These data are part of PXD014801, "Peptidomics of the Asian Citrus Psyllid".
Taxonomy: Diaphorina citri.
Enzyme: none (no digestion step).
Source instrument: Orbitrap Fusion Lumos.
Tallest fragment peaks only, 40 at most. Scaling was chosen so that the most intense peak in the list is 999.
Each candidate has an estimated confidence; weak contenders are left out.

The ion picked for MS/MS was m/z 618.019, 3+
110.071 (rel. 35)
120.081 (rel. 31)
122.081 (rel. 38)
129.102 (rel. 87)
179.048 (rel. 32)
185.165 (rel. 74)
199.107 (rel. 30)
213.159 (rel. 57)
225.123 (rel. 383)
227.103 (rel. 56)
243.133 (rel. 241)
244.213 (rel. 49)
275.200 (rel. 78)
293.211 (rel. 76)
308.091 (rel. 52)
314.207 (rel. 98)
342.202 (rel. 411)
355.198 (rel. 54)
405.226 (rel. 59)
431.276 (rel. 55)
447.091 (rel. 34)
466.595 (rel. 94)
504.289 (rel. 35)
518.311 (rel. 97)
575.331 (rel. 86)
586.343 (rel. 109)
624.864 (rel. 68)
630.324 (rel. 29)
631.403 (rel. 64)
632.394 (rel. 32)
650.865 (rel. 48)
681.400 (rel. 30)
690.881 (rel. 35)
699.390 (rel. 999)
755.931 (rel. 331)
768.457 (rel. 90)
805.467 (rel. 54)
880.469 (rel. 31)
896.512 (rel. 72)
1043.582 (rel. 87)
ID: (+42.01)-SLVIPEKFQHILRVM
Confidence: secure
Molecular formula: C86H142N22O21S
Bonds covered: 11 of 14
Protein: Small ribosomal subunit protein uS13 (LOC103512510, Q0PXX0)
Location: 2-16
Precursor neutral mass: 1851.035 Da
Matched peaks:
immonium H: 110.071
immonium F: 120.081
internal-LV-CO: 185.165
internal-PE-CO: 199.107
internal-LV: 213.159
b2-H2O: 225.123
internal-PE: 227.103
b2: 243.133
a3: 314.207
b3: 342.202
internal-PEK: 355.198
y3: 405.226
y12+++: 504.289
y4: 518.311
y9++: 586.343
internal-PEKFQ: 630.324
y5: 631.403
y10++: 650.865
y11-NH3++: 690.881
y11++: 699.390
y12++: 755.931
y6: 768.457
y13++: 805.467
y7: 896.512
y8: 1043.582